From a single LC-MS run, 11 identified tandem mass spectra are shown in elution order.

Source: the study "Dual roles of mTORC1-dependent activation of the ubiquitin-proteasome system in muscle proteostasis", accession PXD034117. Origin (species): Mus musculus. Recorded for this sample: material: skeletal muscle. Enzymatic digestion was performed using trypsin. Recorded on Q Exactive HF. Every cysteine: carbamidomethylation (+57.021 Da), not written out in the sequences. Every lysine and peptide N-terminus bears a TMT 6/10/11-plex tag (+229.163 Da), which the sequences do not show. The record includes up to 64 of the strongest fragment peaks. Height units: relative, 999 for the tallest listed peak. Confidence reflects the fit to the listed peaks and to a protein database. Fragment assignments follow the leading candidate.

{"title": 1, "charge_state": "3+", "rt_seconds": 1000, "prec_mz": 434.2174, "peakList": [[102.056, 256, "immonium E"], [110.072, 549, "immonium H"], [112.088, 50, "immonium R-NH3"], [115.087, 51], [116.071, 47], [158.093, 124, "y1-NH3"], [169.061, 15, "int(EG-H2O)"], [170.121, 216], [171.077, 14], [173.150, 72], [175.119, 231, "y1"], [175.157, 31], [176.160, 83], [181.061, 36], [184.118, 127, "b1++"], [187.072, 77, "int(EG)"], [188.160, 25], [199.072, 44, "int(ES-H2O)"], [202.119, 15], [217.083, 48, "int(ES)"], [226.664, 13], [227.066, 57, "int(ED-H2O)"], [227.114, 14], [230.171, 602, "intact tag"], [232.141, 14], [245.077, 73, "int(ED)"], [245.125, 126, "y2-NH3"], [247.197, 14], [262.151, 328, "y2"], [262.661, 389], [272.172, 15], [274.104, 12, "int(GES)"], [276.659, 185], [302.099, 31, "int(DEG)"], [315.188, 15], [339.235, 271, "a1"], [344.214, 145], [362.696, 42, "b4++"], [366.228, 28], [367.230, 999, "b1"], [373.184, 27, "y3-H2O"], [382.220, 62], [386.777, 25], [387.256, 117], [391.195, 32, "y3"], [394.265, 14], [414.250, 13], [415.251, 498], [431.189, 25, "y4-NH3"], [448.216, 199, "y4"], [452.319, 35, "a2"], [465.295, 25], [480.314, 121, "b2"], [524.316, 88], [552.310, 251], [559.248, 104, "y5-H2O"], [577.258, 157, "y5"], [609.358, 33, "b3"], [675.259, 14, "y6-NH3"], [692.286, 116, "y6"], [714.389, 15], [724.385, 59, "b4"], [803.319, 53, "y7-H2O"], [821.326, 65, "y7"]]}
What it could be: {"HIEDEGESR": "confident"}
PTMs: only the fixed ones; Theoretical neutral mass: 1299.6258 Da; Mass error: +3.5 ppm; Species: Mus musculus; Neutral mass: 1299.630 Da; Residues the ladder does not order: none

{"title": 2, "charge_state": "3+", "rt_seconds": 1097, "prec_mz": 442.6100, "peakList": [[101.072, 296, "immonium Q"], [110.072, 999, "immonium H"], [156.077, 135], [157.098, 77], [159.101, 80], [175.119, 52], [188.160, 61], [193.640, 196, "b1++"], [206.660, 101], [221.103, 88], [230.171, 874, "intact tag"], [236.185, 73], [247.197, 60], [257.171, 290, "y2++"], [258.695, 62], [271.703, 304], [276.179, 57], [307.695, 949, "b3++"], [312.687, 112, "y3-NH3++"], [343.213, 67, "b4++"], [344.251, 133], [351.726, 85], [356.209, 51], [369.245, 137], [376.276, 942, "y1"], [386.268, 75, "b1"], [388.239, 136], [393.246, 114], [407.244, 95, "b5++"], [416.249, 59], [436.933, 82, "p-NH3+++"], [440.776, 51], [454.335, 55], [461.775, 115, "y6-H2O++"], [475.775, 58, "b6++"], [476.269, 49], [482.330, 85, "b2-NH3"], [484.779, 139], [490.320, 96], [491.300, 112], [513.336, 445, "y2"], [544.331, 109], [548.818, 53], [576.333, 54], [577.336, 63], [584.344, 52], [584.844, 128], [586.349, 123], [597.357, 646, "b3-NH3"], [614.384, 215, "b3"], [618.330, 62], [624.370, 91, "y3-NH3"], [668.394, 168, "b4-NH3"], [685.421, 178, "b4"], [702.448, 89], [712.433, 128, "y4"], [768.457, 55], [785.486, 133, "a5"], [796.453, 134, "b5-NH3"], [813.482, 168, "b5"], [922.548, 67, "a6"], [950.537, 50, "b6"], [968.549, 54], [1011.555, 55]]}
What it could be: {"RIDAQHK": "confident"}
PTMs: only the fixed ones; Theoretical neutral mass: 1324.7981 Da; Mass error: +7.6 ppm; Species: Mus musculus; Neutral mass: 1324.808 Da; Residues the ladder does not order: I2-D3

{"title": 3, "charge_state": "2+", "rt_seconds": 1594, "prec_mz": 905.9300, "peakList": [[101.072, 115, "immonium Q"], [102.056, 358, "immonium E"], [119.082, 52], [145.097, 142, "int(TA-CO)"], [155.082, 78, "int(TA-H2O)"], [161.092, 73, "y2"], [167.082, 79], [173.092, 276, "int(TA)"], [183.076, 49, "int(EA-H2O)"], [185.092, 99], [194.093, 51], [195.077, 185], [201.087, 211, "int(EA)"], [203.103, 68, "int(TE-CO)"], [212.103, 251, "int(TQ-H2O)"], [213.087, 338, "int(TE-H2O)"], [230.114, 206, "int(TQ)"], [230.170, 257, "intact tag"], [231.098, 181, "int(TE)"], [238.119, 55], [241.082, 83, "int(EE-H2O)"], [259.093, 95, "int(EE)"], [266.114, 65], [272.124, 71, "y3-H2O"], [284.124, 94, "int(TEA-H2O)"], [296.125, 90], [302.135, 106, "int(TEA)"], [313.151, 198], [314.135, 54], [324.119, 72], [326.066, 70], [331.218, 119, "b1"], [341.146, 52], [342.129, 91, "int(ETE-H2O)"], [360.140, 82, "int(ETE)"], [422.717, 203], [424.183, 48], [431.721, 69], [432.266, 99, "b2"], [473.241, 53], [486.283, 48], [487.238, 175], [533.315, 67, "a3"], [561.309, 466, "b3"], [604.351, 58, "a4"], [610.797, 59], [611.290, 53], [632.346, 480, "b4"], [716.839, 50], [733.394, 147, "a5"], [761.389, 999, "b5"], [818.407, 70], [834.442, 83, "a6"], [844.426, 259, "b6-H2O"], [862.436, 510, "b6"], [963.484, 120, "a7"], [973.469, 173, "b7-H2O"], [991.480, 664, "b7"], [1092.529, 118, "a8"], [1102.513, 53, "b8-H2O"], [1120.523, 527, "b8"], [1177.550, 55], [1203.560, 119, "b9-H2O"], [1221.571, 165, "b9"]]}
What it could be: {"TTEAETEETQTAEAA": "confident"}
PTMs: only the fixed ones; Theoretical neutral mass: 1809.8319 Da; Mass error: +7.5 ppm; Species: Mus musculus; Neutral mass: 1809.845 Da; Residues the ladder does not order: Q10-E13

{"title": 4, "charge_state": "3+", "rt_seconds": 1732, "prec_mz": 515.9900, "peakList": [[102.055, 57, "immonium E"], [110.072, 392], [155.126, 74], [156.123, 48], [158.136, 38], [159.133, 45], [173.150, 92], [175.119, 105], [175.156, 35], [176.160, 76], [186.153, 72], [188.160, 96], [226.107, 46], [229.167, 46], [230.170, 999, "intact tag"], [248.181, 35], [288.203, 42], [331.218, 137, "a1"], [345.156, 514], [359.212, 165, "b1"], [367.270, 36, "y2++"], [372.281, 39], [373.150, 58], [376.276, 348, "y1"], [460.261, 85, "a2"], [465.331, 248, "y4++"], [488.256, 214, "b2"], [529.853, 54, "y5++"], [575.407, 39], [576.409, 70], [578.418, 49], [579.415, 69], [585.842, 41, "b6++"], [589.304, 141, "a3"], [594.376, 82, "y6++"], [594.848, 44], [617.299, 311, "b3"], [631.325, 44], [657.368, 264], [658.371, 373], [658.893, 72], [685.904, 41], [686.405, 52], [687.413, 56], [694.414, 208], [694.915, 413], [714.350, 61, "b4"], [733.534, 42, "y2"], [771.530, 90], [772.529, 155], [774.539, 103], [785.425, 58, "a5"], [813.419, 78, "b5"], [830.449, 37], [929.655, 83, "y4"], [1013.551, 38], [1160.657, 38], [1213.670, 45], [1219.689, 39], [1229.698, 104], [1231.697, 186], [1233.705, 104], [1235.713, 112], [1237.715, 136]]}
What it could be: {"EEEPVKK": "confident"}
PTMs: only the fixed ones; Theoretical neutral mass: 1544.9382 Da; Mass error: +6.4 ppm; Neutral mass: 1544.948 Da; Residues the ladder does not order: none

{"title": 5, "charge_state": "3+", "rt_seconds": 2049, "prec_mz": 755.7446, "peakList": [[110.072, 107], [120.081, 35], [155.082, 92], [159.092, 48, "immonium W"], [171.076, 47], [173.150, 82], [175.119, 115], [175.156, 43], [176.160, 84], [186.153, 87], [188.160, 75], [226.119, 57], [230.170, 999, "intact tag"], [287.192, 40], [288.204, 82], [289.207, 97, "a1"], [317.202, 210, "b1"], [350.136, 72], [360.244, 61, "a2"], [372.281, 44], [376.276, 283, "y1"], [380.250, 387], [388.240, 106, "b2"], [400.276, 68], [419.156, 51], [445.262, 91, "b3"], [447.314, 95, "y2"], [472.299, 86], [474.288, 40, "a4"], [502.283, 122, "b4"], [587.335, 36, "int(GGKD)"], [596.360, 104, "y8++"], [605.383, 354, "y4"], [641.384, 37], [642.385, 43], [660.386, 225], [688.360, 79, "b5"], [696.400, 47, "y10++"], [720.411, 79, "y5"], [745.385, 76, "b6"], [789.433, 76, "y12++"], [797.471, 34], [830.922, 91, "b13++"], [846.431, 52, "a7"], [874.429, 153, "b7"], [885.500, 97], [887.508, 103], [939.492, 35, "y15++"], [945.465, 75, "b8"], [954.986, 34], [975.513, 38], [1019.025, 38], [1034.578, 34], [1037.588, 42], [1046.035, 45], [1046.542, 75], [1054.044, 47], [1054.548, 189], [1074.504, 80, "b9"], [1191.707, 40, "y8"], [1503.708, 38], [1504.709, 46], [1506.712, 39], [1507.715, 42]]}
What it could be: {"SAGGWGEAEGGKDGTAK": "confident"}
PTMs: only the fixed ones; Theoretical neutral mass: 2264.2006 Da; Mass error: +5.0 ppm; Species: Mus musculus; Neutral mass: 2264.212 Da; Residues the ladder does not order: G10-K12, G14-T15

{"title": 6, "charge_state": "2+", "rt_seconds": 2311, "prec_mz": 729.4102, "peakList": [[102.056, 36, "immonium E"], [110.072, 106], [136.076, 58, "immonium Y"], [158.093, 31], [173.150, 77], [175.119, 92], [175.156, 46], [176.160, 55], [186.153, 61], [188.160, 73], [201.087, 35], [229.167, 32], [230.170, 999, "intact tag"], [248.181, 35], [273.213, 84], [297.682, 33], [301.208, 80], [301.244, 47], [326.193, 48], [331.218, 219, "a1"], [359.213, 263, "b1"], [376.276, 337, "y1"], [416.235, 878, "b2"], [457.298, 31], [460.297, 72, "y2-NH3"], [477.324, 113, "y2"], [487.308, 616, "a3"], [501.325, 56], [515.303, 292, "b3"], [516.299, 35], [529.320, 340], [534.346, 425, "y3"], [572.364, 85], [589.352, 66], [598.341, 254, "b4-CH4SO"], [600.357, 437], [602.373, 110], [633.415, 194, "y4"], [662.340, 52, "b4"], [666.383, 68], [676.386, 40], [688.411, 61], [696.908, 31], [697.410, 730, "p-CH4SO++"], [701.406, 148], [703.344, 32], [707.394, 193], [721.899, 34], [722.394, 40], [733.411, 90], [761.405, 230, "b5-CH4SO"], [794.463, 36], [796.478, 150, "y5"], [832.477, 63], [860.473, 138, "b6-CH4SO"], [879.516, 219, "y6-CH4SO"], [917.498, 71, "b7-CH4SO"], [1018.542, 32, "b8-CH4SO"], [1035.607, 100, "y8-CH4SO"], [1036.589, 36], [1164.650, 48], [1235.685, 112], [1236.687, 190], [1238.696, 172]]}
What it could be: {"EGVM[+15.9949]YVGTK": "confident"}
PTMs: oxidation on M4; Theoretical neutral mass: 1456.8001 Da; Mass error: +3.9 ppm; Species: Mus musculus; Neutral mass: 1456.806 Da; Residues the ladder does not order: none

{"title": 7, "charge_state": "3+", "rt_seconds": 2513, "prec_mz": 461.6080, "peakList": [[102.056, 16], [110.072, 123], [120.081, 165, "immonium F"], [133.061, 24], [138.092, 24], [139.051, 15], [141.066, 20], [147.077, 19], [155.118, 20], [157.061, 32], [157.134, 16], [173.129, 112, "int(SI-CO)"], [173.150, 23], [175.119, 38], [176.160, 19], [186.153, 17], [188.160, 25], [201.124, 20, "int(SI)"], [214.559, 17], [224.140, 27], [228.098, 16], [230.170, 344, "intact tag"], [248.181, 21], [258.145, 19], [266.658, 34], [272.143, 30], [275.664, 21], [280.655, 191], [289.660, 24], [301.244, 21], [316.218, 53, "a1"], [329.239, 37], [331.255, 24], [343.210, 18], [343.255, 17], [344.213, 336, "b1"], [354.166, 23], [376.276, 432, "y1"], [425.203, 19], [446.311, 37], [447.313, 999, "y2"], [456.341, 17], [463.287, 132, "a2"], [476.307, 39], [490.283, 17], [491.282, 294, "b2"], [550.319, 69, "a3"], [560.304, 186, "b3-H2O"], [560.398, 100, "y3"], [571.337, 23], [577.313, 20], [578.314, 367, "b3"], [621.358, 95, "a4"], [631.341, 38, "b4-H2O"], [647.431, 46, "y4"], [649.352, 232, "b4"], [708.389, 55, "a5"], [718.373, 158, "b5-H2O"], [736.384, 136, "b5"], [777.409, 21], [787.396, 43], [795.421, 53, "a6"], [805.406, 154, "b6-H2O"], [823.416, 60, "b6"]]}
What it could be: {"NFSASSIAK": "confident"}
PTMs: only the fixed ones; Theoretical neutral mass: 1381.7971 Da; Mass error: +3.7 ppm; Species: Mus musculus; Neutral mass: 1381.802 Da; Residues the ladder does not order: none

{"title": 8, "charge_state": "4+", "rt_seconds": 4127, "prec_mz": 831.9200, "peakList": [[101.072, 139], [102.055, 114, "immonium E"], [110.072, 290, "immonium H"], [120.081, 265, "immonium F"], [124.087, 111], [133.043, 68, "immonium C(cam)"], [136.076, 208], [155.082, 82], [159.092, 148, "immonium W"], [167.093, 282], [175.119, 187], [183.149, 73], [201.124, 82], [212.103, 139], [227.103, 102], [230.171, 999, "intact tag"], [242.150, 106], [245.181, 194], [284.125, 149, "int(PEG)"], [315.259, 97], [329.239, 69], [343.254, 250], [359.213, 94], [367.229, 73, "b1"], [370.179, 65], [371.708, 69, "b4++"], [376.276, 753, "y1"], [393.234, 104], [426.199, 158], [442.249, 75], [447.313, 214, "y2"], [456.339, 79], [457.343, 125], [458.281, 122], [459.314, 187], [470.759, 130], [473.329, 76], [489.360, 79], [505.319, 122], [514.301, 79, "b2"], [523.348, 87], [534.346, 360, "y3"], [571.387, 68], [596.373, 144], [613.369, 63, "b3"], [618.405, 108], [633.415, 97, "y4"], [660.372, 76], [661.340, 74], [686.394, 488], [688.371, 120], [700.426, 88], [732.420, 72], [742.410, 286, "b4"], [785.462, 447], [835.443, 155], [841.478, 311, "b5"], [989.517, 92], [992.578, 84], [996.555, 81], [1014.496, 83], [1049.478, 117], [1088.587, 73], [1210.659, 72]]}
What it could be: {"HFVEVPEGATWAEVTVCSCSSEVSAK": "fairly confident"}
PTMs: only the fixed ones; Theoretical neutral mass: 3323.6208 Da; Mass error: +9.0 ppm; Species: Mus musculus; Neutral mass: 3323.651 Da; Residues the ladder does not order: P6-E22

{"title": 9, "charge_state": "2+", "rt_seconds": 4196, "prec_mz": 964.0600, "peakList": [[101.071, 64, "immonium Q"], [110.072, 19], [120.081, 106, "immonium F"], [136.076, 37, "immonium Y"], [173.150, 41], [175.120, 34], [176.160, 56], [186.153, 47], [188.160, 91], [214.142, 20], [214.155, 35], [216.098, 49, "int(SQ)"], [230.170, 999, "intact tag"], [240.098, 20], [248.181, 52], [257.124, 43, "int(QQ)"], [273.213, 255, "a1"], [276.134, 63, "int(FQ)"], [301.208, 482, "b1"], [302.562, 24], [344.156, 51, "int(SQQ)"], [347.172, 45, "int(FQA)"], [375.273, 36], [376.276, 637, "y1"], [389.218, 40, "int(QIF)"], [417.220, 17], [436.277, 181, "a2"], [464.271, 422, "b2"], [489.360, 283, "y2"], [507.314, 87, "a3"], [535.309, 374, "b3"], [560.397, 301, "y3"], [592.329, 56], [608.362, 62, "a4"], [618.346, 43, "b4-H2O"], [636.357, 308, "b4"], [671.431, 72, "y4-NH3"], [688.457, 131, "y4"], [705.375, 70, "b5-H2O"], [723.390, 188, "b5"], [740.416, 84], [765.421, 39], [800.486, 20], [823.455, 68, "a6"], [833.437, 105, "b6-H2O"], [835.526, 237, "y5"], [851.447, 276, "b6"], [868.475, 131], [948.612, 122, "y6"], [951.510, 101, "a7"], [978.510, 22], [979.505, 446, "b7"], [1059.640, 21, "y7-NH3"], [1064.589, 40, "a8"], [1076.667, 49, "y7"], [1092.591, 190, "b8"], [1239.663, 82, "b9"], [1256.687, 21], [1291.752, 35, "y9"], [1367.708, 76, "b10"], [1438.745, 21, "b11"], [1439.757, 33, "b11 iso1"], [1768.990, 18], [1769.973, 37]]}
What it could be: {"AYATSQQIFQAIK": "confident"}
PTMs: only the fixed ones; Theoretical neutral mass: 1926.0980 Da; Mass error: +3.8 ppm; Species: Mus musculus; Neutral mass: 1926.105 Da; Residues the ladder does not order: none

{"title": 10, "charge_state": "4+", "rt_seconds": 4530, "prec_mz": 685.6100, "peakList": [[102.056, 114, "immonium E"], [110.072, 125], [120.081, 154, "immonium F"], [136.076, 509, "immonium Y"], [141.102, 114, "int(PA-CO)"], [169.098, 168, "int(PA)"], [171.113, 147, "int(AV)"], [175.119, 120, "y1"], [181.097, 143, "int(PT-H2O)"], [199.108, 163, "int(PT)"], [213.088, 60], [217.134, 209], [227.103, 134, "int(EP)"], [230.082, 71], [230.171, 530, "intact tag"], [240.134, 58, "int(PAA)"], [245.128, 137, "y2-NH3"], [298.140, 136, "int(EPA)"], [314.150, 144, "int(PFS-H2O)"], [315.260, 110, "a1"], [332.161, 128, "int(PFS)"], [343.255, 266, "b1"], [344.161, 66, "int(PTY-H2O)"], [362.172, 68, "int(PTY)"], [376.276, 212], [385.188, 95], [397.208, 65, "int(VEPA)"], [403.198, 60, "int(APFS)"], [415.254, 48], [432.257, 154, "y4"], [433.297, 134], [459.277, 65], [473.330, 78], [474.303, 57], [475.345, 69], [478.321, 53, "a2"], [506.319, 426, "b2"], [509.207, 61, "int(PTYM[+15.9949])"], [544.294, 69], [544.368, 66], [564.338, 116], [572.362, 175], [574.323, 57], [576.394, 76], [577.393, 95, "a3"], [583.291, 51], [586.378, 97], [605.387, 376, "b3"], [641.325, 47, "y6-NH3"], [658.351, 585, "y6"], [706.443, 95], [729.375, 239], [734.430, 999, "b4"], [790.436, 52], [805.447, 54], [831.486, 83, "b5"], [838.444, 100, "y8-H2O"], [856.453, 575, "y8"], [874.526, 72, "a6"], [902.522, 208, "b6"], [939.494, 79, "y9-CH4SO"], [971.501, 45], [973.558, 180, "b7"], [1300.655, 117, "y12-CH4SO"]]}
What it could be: {"LYVEPAAPFSAPTYM[+15.9949]PTPEAVSR": "fairly confident"}
PTMs: oxidation on M15; Theoretical neutral mass: 2738.3828 Da; Mass error: +10.2 ppm; Species: Mus musculus; Neutral mass: 2738.411 Da; Residues the ladder does not order: P8-M15, P16-T17, P18-E19, A20-S22

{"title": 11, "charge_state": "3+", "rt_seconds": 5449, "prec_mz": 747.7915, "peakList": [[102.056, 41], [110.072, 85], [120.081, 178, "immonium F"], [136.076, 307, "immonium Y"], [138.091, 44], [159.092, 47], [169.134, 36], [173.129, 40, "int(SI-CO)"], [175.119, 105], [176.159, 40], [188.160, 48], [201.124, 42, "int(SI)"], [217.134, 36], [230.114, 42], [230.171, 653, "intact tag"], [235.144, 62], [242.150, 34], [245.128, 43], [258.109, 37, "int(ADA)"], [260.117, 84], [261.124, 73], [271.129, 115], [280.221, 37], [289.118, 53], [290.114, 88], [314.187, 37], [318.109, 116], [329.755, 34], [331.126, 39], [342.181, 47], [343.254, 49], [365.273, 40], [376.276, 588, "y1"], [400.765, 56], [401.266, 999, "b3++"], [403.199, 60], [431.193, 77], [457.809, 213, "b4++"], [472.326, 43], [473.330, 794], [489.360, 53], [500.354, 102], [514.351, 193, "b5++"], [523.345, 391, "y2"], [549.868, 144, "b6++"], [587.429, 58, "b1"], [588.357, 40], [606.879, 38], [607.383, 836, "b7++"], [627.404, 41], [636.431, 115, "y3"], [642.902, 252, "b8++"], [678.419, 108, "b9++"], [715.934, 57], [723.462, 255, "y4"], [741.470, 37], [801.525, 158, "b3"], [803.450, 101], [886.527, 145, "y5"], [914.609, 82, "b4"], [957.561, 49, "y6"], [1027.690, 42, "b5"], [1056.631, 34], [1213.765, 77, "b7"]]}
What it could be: {"KVDIIADAAYSIFK": "confident"}
PTMs: only the fixed ones; Theoretical neutral mass: 2240.3389 Da; Mass error: +6.1 ppm; Neutral mass: 2240.353 Da; Residues the ladder does not order: V2-D3